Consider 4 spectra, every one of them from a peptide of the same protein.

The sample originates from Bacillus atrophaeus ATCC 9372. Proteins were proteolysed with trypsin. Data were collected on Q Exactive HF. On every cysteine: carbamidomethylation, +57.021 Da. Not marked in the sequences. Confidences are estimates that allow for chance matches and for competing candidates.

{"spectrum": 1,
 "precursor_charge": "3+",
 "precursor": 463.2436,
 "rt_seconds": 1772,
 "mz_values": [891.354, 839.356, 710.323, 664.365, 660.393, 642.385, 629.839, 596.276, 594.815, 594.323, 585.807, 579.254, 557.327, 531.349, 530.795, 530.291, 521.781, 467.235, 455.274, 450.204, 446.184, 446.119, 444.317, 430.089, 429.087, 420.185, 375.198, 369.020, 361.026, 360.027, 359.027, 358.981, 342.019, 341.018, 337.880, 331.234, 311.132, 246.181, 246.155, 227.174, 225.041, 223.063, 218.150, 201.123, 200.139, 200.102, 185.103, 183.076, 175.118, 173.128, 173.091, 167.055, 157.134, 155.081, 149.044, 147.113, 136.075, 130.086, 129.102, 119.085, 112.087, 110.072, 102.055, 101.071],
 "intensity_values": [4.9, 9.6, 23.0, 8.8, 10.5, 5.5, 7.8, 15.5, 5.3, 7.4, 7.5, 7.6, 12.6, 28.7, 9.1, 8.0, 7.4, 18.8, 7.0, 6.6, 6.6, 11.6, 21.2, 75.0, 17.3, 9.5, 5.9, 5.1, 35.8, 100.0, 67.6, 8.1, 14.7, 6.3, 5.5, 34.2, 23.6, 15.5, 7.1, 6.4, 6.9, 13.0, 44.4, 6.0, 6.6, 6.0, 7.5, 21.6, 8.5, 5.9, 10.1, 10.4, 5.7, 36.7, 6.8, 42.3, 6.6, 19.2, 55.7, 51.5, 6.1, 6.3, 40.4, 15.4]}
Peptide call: EAQRENESLLAK 99%
Peak annotations:
* 129.102 = y_1-18
* 218.150 = y_2
* 147.113 = y_1
* 102.055 = a_1
* 331.234 = y_3
* 531.349 = y_5
* 311.132 = b_3-18
* 710.323 = b_6-18
* 183.076 = b_2-18
* 444.317 = y_4
* 130.086 = y_1-17
* 467.235 = b_4-18
* 596.276 = b_5-18
* 101.071 = imm(Q)
* 660.393 = y_6
* 173.091 = a_2
* 839.356 = b_7-18
* 420.185 = b_7-18^2
* 530.795 = y_9^2 13C
* 530.291 = y_9^2
* 629.839 = y_11^2
* 585.807 = y_10-17^2
* 521.781 = y_9-17^2
* 594.323 = y_10^2
* 200.139 = y_2-18
* 112.087 = imm(R-17)
* 201.123 = y_2-17
* 642.385 = y_6-18

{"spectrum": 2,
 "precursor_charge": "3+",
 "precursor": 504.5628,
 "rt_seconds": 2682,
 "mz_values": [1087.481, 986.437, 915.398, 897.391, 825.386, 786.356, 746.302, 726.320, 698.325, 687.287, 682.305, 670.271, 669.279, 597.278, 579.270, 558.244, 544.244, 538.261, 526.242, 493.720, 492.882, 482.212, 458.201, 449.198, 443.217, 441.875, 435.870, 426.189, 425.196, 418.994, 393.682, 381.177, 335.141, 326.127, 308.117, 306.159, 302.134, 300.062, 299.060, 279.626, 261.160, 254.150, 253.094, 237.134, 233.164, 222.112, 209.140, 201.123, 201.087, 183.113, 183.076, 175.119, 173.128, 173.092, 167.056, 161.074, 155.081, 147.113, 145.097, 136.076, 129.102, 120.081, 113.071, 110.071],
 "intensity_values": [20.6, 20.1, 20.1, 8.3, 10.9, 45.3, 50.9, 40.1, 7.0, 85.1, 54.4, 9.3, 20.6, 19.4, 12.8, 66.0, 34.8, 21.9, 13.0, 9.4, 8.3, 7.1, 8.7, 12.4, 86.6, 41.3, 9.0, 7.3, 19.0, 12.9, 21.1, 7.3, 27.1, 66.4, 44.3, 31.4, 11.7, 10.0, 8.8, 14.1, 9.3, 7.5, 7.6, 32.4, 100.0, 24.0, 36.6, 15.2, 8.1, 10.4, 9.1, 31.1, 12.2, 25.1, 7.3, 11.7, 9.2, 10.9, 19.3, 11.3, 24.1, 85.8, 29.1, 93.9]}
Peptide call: GMHVTAEVEDHMR 99%
Peak annotations:
* 110.071 = imm(H)
* 443.217 = y_3
* 687.287 = y_5
* 326.127 = b_3
* 558.244 = y_4
* 786.356 = y_6
* 308.117 = b_3-18
* 441.875 = y_11^3
* 726.320 = b_7
* 209.140 = int(HV-28)
* 544.244 = y_9^2
* 237.134 = int(HV)
* 306.159 = y_2
* 175.119 = y_1
* 335.141 = y_5-18^2
* 173.092 = int(TA)
* 222.112 = y_3^2
* 393.682 = y_6^2
* 669.279 = b_12^2
* 1087.481 = y_9
* 986.437 = y_8
* 915.398 = y_7
* 597.278 = b_6
* 145.097 = int(TA-28)
* 425.196 = b_4
* 201.123 = int(VT)
* 279.626 = y_4^2
* 526.242 = b_5
* 579.270 = b_6-18
* 449.198 = y_7-18^2
* 173.128 = int(VT-28)
* 161.074 = a_2
* 302.134 = int(TAE)
* 825.386 = b_8
* 183.113 = int(VT-18)
* 493.720 = y_8^2
* 155.081 = int(TA-18)
* 183.076 = int(AE-18)
* 458.201 = y_7^2
* 897.391 = y_7-18
* 201.087 = int(AE)
* 253.094 = int(DH)
* 426.189 = y_3-17
* 698.325 = a_7

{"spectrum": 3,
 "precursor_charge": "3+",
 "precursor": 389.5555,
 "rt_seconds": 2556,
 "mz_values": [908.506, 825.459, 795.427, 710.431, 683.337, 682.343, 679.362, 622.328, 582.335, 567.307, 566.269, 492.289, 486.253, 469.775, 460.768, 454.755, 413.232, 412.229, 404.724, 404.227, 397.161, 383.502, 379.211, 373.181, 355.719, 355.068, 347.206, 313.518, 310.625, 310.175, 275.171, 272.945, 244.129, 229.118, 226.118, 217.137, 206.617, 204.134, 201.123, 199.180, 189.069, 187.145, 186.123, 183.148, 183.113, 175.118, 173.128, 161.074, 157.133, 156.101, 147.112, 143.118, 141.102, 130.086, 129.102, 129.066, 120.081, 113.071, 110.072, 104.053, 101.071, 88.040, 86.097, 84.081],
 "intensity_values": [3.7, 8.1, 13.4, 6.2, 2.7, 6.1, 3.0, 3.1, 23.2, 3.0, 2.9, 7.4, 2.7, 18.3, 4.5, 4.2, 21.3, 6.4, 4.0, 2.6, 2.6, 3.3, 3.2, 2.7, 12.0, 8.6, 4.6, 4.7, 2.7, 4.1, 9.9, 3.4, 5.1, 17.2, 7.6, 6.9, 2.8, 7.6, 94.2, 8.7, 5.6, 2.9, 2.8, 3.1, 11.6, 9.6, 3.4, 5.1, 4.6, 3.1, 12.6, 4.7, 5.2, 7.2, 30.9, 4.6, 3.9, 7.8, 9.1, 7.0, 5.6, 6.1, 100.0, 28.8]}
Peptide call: DLIDKGLHAGK 99%
Peak annotations:
* 86.097 = imm(L/I)
* 201.123 = a_2
* 129.102 = y_1-18
* 84.081 = imm(K-17)
* 582.335 = y_6
* 413.232 = y_8^2
* 469.775 = y_9^2
* 229.118 = b_2
* 147.112 = y_1
* 355.719 = y_7^2
* 275.171 = y_3
* 110.072 = imm(H)
* 825.459 = y_8
* 204.134 = y_2
* 130.086 = y_1-17
* 412.229 = y_4
* 710.431 = y_7
* 88.040 = a_1
* 101.071 = int(AG-28)
* 244.129 = int(DK)
* 313.518 = y_9^3
* 347.206 = y_7-17^2
* 129.066 = int(AG)
* 460.768 = y_9-18^2
* 379.211 = int(GLHA)
* 567.307 = b_5-18
* 186.123 = y_2-18
* 206.617 = y_4^2
* 404.227 = y_8-18^2

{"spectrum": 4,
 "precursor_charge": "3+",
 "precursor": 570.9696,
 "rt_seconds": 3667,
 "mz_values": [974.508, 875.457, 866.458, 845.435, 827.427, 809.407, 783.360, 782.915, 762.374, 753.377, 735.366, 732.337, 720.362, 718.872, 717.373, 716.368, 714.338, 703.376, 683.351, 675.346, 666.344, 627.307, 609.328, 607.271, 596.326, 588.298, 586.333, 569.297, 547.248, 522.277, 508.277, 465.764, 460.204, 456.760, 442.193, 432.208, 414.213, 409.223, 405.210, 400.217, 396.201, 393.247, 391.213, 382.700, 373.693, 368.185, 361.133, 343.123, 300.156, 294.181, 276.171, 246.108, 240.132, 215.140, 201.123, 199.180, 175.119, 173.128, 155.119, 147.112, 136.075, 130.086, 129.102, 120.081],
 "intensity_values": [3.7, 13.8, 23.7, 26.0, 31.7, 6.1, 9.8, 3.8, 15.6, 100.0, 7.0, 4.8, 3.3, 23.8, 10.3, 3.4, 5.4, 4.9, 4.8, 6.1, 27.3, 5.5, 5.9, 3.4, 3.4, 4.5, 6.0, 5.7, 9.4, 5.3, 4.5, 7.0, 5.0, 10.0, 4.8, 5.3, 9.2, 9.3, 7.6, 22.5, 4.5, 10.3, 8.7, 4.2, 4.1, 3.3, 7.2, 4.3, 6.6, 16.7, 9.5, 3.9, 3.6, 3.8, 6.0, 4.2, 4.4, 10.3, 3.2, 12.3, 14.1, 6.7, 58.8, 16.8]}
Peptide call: EKDKGSSLISGTDVFK 99%
Peak annotations:
* 753.377 = y_7
* 129.102 = y_1-18
* 827.427 = b_8-18
* 666.344 = y_6
* 845.435 = b_8
* 718.872 = y_14-17^2
* 866.458 = y_8
* 120.081 = imm(F)
* 294.181 = y_2
* 147.112 = y_1
* 173.128 = int(SL-28)
* 393.247 = y_3
* 276.171 = y_2-18
* 414.213 = b_8-18^2
* 361.133 = int(SGTD)
* 735.366 = y_7-18
* 130.086 = y_1-17
* 201.123 = int(SL)
* 609.328 = y_5
* 627.307 = b_6-18
* 714.338 = b_7-18
* 508.277 = y_4
* 246.108 = int(SGT)
* 782.915 = y_15-17^2
* 240.132 = b_2-18
* 368.185 = y_7-18^2

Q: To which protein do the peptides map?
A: Alanine--tRNA ligase (alaS, A0ABN3ZBS1).

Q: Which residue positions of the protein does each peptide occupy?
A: EKDKGSSLISGTDVFK (379-394), GMHVTAEVEDHMR (547-559), EAQRENESLLAK (743-754), DLIDKGLHAGK (823-833).

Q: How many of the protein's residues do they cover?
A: 6%, that is 52 of 878 residues.